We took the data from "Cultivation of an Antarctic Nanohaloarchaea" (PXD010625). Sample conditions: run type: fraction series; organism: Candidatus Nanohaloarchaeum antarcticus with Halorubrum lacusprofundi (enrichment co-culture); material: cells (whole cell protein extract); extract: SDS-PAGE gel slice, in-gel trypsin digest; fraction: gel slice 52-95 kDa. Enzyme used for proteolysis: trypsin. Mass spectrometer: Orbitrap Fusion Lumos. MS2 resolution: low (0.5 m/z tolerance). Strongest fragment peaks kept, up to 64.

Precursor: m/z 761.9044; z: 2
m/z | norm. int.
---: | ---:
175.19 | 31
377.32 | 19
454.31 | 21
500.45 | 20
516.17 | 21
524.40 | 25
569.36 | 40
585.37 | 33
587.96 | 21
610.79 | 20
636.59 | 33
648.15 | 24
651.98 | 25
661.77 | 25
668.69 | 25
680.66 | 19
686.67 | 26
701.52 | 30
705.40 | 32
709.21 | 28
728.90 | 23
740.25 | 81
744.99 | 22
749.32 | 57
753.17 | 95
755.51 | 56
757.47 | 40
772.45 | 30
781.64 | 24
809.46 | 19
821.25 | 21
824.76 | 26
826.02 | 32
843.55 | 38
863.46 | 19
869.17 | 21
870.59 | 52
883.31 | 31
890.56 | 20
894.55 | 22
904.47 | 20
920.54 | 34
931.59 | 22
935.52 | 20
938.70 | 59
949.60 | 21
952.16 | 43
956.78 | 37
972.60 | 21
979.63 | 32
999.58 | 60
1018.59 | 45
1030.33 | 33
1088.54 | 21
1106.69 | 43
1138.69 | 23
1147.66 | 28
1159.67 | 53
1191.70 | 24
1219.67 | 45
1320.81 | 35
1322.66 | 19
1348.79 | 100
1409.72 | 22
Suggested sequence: YGFREIATPALER (confidence 0.99)
Chemical formula: C69H107N19O20
Calculated monoisotopic mass: 1521.7940 Da
Share of listed intensity explained: 36%
Bonds covered: 9 of 12
Precursor neutral mass: 1521.794 Da
Residues whose order the peaks leave open: F3-R4, A7-T8, P9-A10
Peak assignments:
| m/z | ion |
|---|---|
| 175.19 | y1 |
| 500.45 | y9 2+ |
| 524.40 | b4 |
| 585.37 | y5 |
| 651.98 | y11 2+ |
| 680.66 | y12 2+ |
| 753.17 | precursor-H2O 2+ |
| 757.47 | y7 |
| 809.46 | a7 |
| 870.59 | y8 |
| 920.54 | b8-H2O |
| 999.58 | y9 |
| 1018.59 | b9-NH3 |
| 1088.54 | b10-H2O |
| 1106.69 | b10 |
| 1138.69 | y10-NH3 |
| 1191.70 | a11 |
| 1219.67 | b11 |
| 1348.79 | b12 |